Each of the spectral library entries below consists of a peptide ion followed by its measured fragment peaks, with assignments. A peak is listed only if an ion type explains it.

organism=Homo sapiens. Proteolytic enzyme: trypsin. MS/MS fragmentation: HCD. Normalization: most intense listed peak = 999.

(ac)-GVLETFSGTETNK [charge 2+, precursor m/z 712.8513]
120.08 (49) immonium F
129.10 (124) y1-H2O
130.09 (37) y1-NH3
147.11 (92) y1
171.11 (69) a2
185.17 (39) int(VL-CO)
199.11 (607) b2
213.16 (46) int(VL)
215.14 (93) int(LE-CO)
243.13 (334) int(LE)
244.13 (44) y2-NH3
261.16 (177) y2
284.20 (257) a3
312.19 (915) b3
326.17 (178) int(LET-H2O)
344.18 (96) int(LET)
362.20 (254) y3
441.24 (303) b4
473.24 (70) y4-H2O
483.74 (61) y9-H2O(2+)
491.25 (127) y4
524.27 (394) b5-H2O
542.29 (143) b5
592.30 (108) y5
604.79 (77) y11-H2O(2+)
631.30 (59) y6-H2O
649.32 (471) y6
671.34 (116) b6-H2O
718.34 (116) y7-H2O
719.32 (39) y7-NH3
736.35 (765) y7
865.41 (55) y8-H2O
866.40 (46) y8-NH3
883.42 (547) y8
966.46 (129) y9-H2O
967.45 (75) y9-NH3
984.47 (999) y9
1095.50 (278) y10-H2O
1113.51 (521) y10
1208.59 (43) y11-H2O
1226.60 (97) y11
Probability correct: 99%

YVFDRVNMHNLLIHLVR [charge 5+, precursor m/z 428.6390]
104.05 (23) immonium M
110.07 (490) immonium H
120.08 (139) immonium F
136.08 (999) immonium Y
175.12 (91) y1
200.14 (45) int(NL-CO)
228.13 (21) int(NL)
235.14 (282) a2
245.13 (20) b2-H2O
251.15 (25) int(IH)
262.67 (131) y4(2+)
263.14 (24) b2
274.19 (94) y2
387.27 (212) y3
489.31 (24) y8(2+)
524.33 (200) y4
557.85 (22) y9(2+)
577.33 (42) y14(3+)
626.35 (71) y15(3+)
637.41 (117) y5
750.49 (78) y6
863.58 (17) y7
Probability correct: 99%

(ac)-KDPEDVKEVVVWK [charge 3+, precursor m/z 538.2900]
129.10 (999) y1-H2O
130.09 (35) y1-NH3
147.11 (128) y1
159.09 (68) immonium W
171.11 (301) b1
268.13 (62) b2-H2O
286.14 (356) b2
315.19 (34) y2-H2O
333.19 (208) y2
342.13 (115) int(DPE)
432.26 (56) y3
457.16 (120) int(DPED)
493.81 (60) y8(2+)
512.23 (42) b4
531.33 (47) y4
627.26 (337) b5
630.41 (45) y5
664.37 (62) y11(2+)
726.33 (42) b6
759.45 (296) y6
887.54 (44) y7
Probability correct: 90%

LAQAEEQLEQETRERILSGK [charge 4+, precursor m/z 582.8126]
101.07 (428) immonium Q
102.06 (156) immonium E
129.10 (185) y1-H2O
147.11 (124) y1
157.13 (999) a2
185.13 (592) b2
313.19 (153) b3
482.60 (154) y12(3+)
520.29 (165) y13(3+)
530.32 (130) y9(2+)
562.98 (62) y14(3+)
605.99 (240) y15(3+)
649.00 (161) y16(3+)
658.87 (231) y11(2+)
672.68 (673) y17(3+)
715.37 (191) y18(3+)
723.39 (349) y12(2+)
739.05 (242) y19(3+)
779.93 (613) y13(2+)
835.44 (173) y14-NH3(2+)
843.96 (267) y14(2+)
844.46 (353) y14(2+) 13C
899.47 (112) y15-H2O(2+)
908.48 (556) y15(2+)
973.01 (391) y16(2+)
1000.00 (118) y17-NH3(2+)
1008.52 (673) y17(2+)
Probability correct: 99%

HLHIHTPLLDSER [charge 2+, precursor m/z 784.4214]
110.07 (341) immonium H
175.12 (290) y1
223.16 (479) a2
229.12 (121) int(LD)
251.15 (916) b2
364.23 (88) int(LHI)
388.21 (232) b3
391.19 (455) y3
473.30 (83) a4
501.29 (329) b4
525.27 (78) y9-H2O(2+)
638.35 (135) b5
650.35 (117) y11-H2O(2+)
659.35 (727) y11(2+)
715.89 (138) y12(2+)
721.39 (98) b6-H2O
775.41 (555) parent-H2O(2+)
829.44 (531) y7
930.49 (355) y8
1049.54 (102) y9-H2O
1067.55 (999) y9
1180.63 (405) y10
1317.70 (284) y11
Probability correct: 99%